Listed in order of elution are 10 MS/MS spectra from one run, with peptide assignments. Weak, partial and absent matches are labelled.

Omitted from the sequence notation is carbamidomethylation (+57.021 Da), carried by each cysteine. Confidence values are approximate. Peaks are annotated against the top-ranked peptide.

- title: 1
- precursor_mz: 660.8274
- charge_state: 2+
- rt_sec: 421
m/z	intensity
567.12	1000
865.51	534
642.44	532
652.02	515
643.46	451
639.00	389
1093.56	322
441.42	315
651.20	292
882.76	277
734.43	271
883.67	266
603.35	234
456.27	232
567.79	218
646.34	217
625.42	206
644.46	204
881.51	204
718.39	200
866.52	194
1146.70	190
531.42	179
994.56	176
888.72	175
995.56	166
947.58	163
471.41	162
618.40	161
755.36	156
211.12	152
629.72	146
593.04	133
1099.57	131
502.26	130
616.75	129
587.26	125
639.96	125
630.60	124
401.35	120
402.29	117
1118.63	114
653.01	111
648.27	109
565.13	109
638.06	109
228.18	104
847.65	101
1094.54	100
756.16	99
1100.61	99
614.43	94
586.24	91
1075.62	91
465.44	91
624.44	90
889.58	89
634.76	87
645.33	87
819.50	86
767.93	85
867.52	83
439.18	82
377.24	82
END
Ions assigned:
211.12,b(2)-NH3
228.18,b(2)
456.27,b(4)
502.26,y(4)
587.26,b(5)
603.35,y(5)
625.42,y(10)²⁺
652.02,parent-H2O²⁺
718.39,b(6)
734.43,y(6)
819.50,b(7)
865.51,y(7)
866.52,y(7) isotope
947.58,b(8)
994.56,y(8)
1075.62,b(9)
1093.56,y(9)
1094.54,y(9) isotope
1118.63,a(10)
1146.70,b(10)
Ranking:
  ARVEMMTQQAR [0.99]
Monoisotopic mass: 1319.6438 Da
Matched intensity: 34%
Bond coverage: 10 of 10

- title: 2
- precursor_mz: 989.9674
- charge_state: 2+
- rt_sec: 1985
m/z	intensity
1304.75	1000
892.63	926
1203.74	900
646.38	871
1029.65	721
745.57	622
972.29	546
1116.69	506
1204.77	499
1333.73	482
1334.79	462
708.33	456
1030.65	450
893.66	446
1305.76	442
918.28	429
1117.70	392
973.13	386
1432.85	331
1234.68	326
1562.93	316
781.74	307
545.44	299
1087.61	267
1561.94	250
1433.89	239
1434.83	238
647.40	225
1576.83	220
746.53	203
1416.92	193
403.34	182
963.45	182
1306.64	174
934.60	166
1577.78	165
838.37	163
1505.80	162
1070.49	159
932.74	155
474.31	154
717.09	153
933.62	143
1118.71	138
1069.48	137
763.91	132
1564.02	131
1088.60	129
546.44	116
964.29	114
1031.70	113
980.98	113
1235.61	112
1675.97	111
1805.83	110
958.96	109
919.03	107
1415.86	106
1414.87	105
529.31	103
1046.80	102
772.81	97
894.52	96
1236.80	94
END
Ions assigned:
403.34,y(3)
474.31,y(4)
529.31,b(5)-H2O
545.44,y(5)
546.44,y(5) isotope
646.38,y(6)
717.09,y(13)²⁺
745.57,y(7)
746.53,y(7) isotope
781.74,y(14)²⁺
892.63,y(8)
893.66,y(8) isotope
918.28,y(16)²⁺
980.98,parent-H2O²⁺
1029.65,y(9)
1030.65,y(9) isotope
1069.48,b(10)-H2O
1070.49,b(10)-NH3
1087.61,b(10)
1088.60,b(10) isotope
1116.69,y(10)
1117.70,y(10) isotope
1203.74,y(11)
1204.77,y(11) isotope
1234.68,b(11)
1235.61,b(11) isotope
1304.75,y(12)
1305.76,y(12) isotope
1333.73,b(12)
1334.79,b(12) isotope
1414.87,y(13)-H2O
1415.86,y(13)-NH3
1432.85,y(13)
1433.89,y(13) isotope
1505.80,b(14)
1561.94,y(14)
1576.83,b(15)
1577.78,b(15) isotope
1675.97,b(16)
Ranking:
  GSCIEQTSSHFVTAAVER [0.99]
Monoisotopic mass: 1977.9214 Da
Matched intensity: 74%
Bond coverage: 14 of 17

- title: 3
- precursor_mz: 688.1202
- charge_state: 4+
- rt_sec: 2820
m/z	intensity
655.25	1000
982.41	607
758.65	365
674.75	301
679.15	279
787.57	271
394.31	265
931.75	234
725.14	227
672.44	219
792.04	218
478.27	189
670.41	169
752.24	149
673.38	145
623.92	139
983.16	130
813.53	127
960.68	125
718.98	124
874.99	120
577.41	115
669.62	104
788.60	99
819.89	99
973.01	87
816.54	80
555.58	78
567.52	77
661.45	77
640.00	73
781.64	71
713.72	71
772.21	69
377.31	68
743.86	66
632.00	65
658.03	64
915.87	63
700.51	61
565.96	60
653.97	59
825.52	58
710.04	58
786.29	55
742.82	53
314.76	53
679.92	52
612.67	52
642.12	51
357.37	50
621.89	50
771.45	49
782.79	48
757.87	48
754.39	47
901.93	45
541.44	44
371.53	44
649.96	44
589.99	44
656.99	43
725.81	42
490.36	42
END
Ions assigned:
377.31,y(3)
394.31,y(7)²⁺
478.27,y(4)
577.41,y(5)
623.92,b(11)²⁺
655.25,b(18)³⁺
670.41,y(19)³⁺
787.57,y(7)
788.60,y(7) isotope
792.04,b(22)³⁺
816.54,b(15)²⁺ or y(23)³⁺
931.75,b(17)²⁺
982.41,b(18)²⁺
Ranking:
  FRVQPLPSLHANSLADDTPLVTTTR [0.90]
Monoisotopic mass: 2748.4559 Da
Matched intensity: 43%
Bond coverage: 7 of 24

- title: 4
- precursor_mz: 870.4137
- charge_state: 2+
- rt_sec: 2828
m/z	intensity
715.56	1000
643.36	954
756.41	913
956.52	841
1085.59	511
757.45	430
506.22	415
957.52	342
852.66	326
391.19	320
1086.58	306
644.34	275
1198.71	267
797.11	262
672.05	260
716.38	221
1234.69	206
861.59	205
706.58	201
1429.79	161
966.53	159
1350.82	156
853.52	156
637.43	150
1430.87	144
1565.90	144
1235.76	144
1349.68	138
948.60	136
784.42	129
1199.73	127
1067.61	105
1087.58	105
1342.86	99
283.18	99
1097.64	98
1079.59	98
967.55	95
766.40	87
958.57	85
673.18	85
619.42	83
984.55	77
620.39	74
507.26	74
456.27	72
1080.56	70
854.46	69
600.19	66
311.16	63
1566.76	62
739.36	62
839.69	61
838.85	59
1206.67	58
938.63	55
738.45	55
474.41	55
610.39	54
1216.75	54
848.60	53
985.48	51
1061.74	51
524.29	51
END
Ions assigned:
283.18,a(2)
311.16,b(2)
391.19,y(3)
506.22,y(4)
507.26,y(4) isotope
524.29,b(5)-H2O
637.43,b(6)-H2O
643.36,y(5)
644.34,y(5) isotope
672.05,y(12)²⁺
706.58,y(13)-H2O²⁺
715.56,y(13)²⁺
738.45,y(6)-H2O
739.36,y(6)-NH3
756.41,y(6)
757.45,y(6) isotope
766.40,b(7)-H2O
784.42,b(7)
797.11,y(14)²⁺
861.59,parent-H2O²⁺
938.63,y(8)-H2O
956.52,y(8)
957.52,y(8) isotope
966.53,b(9)-H2O
967.55,b(9)-H2O isotope
984.55,b(9)
985.48,b(9) isotope
1067.61,y(9)-H2O
1079.59,b(10)-H2O
1080.56,b(10)-H2O isotope
1085.59,y(9)
1086.58,y(9) isotope
1097.64,b(10)
1198.71,y(10)
1199.73,y(10) isotope
1206.67,a(11)
1216.75,b(11)-H2O
1234.69,b(11)
1235.76,b(11) isotope
1342.86,y(12)
1349.68,b(12)
1429.79,y(13)
1430.87,y(13) isotope
1565.90,b(14)
1566.76,b(14) isotope
Ranking:
  FYSGSLESILHDTDR [0.99]
Monoisotopic mass: 1738.8162 Da
Matched intensity: 84%
Bond coverage: 11 of 14

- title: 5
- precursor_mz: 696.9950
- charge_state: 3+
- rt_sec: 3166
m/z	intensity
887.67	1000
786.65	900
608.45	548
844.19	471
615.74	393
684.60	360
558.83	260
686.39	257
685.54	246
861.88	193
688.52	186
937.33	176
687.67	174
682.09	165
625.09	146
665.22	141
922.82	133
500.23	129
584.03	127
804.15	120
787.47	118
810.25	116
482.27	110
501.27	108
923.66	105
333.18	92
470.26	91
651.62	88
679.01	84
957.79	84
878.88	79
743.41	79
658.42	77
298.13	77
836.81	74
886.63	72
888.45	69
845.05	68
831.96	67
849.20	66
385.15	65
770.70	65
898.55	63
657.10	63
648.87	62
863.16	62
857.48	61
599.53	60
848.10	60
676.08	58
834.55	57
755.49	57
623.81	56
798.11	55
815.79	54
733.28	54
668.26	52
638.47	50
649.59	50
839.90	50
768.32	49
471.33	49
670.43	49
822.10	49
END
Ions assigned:
298.13,b(3)-H2O
333.18,y(3)
385.15,b(4)-H2O
470.26,y(4)
500.23,b(5)-H2O
558.83,y(10)²⁺
608.45,y(11)²⁺
625.09,y(17)³⁺
665.22,y(12)²⁺
684.60,y(6)
686.39,b(6)-H2O
755.49,y(7)
786.65,y(14)²⁺
810.25,b(15)²⁺
844.19,y(15)²⁺
887.67,y(16)²⁺
922.82,b(17)²⁺
937.33,y(17)²⁺
957.79,b(18)²⁺
Ranking:
  ESVSDWGLVDDMATIHSAR [0.99]
Monoisotopic mass: 2087.9582 Da
Matched intensity: 55%
Bond coverage: 13 of 18

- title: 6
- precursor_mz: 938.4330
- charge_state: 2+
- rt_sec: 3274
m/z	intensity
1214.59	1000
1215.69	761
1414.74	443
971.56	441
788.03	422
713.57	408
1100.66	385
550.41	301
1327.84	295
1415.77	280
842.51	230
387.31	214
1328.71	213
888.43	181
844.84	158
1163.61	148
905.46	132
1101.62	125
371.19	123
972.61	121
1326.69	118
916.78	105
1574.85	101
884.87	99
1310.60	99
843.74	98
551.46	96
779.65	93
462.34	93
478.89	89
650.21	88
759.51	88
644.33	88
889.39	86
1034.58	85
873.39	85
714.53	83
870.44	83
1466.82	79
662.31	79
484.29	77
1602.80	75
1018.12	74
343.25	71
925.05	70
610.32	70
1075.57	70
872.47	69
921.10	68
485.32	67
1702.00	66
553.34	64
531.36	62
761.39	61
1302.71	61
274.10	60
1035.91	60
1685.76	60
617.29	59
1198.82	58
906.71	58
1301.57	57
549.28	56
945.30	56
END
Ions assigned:
387.31,y(3)
462.34,b(4)
531.36,b(5)-H2O
549.28,b(5)
550.41,y(4)
551.46,y(4) isotope
644.33,b(6)-H2O
662.31,b(6)
713.57,y(5)
714.53,y(5) isotope
759.51,b(7)-NH3
788.03,y(12)²⁺
842.51,y(6)
844.84,y(13)²⁺
873.39,y(14)²⁺
888.43,b(8)-NH3
889.39,b(8)-NH3 isotope
905.46,b(8)
971.56,y(7)
972.61,y(7) isotope
1034.58,b(9)
1100.66,y(8)
1101.62,y(8) isotope
1163.61,b(10)
1214.59,y(9)
1215.69,y(9) isotope
1310.60,y(10)-NH3
1326.69,b(11)
1327.84,y(10)
1328.71,y(10) isotope
1414.74,y(11)
1415.77,y(11) isotope
1574.85,y(12)
1602.80,b(13)
1702.00,b(14)
Ranking:
  MGLCSINEEEYYLVR [0.99]
Monoisotopic mass: 1874.8543 Da
Matched intensity: 78%
Bond coverage: 14 of 14

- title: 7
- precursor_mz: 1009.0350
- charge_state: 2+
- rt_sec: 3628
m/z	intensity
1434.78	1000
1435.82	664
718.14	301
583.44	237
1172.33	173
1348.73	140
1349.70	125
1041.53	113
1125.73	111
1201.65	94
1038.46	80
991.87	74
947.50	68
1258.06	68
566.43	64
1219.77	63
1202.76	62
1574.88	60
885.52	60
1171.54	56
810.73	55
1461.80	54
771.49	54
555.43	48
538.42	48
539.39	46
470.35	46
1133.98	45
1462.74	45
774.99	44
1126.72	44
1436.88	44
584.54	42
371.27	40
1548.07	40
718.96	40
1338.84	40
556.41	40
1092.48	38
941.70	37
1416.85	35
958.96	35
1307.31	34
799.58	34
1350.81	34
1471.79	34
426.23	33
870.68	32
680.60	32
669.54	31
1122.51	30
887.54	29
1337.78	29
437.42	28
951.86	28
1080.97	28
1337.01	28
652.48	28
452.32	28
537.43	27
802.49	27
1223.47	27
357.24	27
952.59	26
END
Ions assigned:
371.27,b(3)
452.32,b(4)-H2O
470.35,b(4)
555.43,a(5)
566.43,b(5)-NH3
583.44,b(5)
584.54,b(5) isotope
669.54,y(12)²⁺
680.60,b(6)
718.14,y(13)²⁺
771.49,y(6)
870.68,y(7)
941.70,y(8)
952.59,y(17)²⁺
1125.73,y(10)
1126.72,y(10) isotope
1337.78,y(12)
1416.85,y(13)-H2O
1434.78,y(13)
1435.82,y(13) isotope
1548.07,y(14)
Ranking:
  IEQVLPPDPSAVTFFQTK [0.99]
Monoisotopic mass: 2016.0568 Da
Matched intensity: 56%
Bond coverage: 9 of 17

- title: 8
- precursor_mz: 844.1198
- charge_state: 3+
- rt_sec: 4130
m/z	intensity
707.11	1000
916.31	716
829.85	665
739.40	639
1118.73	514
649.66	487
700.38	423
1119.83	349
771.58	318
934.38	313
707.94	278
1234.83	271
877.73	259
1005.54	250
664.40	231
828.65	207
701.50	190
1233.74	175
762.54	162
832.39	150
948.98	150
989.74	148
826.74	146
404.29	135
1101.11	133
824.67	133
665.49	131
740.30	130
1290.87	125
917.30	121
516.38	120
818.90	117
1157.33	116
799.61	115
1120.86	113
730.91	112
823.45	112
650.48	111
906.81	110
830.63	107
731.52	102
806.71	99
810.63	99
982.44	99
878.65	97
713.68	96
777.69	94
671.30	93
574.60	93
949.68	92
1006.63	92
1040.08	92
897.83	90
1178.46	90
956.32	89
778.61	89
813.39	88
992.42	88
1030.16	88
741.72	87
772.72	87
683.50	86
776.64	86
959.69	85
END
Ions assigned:
649.66,b(11)²⁺ or y(16)³⁺
664.40,y(5)
665.49,y(5) isotope
700.38,b(6)
701.50,b(6) isotope
707.11,b(12)²⁺
762.54,b(13)-H2O²⁺
771.58,b(13)²⁺
799.61,b(7)
877.73,b(15)²⁺
916.31,y(15)²⁺
934.38,b(16)²⁺
989.74,y(8)
1030.16,y(17)²⁺
1118.73,y(9)
1119.83,y(9) isotope
1233.74,y(10)
Ranking:
  TVDRLDVVRQDDEVLIWFVGR [0.90]
Monoisotopic mass: 2529.3340 Da
Matched intensity: 46%
Bond coverage: 8 of 20

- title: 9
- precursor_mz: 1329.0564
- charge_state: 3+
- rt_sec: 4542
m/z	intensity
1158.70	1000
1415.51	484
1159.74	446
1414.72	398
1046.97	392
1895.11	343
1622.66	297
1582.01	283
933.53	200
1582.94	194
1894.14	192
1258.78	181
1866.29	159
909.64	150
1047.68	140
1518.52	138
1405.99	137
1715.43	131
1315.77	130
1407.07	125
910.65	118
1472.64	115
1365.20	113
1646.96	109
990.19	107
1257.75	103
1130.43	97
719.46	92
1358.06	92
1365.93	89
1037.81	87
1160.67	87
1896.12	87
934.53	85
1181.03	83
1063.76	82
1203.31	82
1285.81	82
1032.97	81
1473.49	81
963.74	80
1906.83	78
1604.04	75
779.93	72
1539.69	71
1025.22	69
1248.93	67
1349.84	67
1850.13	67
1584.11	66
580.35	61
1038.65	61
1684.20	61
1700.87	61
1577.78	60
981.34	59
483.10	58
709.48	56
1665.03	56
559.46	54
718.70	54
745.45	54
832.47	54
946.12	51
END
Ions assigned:
559.46,y(5)
745.45,y(6)
832.47,y(7)
909.64,b(8)
933.53,y(8)
934.53,y(8) isotope
990.19,b(17)²⁺
1037.81,b(18)-H2O²⁺
1046.97,b(18)²⁺
1158.70,y(11)
1159.74,y(11) isotope
1257.75,y(12)
1365.20,b(24)²⁺
1414.72,b(25)²⁺
1577.78,b(29)²⁺
1582.01,y(15)
1582.94,y(15) isotope
1665.03,y(16)-H2O
1894.14,y(18)
Ranking:
  LRIEPTAKPELLQFIDNLPNTPQVVPGATSWPTVSR [0.90]
Monoisotopic mass: 3984.1473 Da
Matched intensity: 45%
Bond coverage: 10 of 35

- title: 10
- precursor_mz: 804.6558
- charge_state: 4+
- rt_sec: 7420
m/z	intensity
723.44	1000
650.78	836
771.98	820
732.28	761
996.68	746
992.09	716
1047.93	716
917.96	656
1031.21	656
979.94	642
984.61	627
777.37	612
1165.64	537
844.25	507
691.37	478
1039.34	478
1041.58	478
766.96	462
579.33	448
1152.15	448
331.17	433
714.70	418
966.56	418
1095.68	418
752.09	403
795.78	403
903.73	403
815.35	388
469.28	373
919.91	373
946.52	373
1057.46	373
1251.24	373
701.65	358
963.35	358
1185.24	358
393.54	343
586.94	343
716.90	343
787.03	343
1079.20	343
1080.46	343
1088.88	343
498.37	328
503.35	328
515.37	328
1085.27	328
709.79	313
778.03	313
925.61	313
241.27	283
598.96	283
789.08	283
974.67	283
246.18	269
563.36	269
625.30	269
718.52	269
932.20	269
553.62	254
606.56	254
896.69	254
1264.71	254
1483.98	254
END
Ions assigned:
246.18,y(2)
553.62,b(5)
598.96,b(12)²⁺
625.30,y(12)²⁺
691.37,y(6)
925.61,b(18)-H2O²⁺
1039.34,y(20)²⁺
1041.58,b(20)²⁺
1088.88,y(21)²⁺
1185.24,b(23)²⁺
Ranking:
  ILVQVGEEATVGDAVCLIVDEASGVNSDEVK [0.60]

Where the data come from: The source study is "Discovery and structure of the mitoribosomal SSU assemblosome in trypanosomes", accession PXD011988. The sample was sourced from Trypanosoma brucei brucei TREU927. Affinity-purified small subunit assembly intermediate of the Trypanosoma brucei mitochondrial ribosome was analysed by LC-MS/MS to inventory mitoribosomal proteins and maturation factors. The inventory supported a cryo-EM structure. No comparison groups are designed. Sample details: strain: TREU927; material: affinity-purified mitoribosomal small subunit assembly intermediate. Cleaved with trypsin. The instrument in this experiment was LTQ Orbitrap Elite. Fragments were measured at unit resolution, so match them within 0.5 m/z.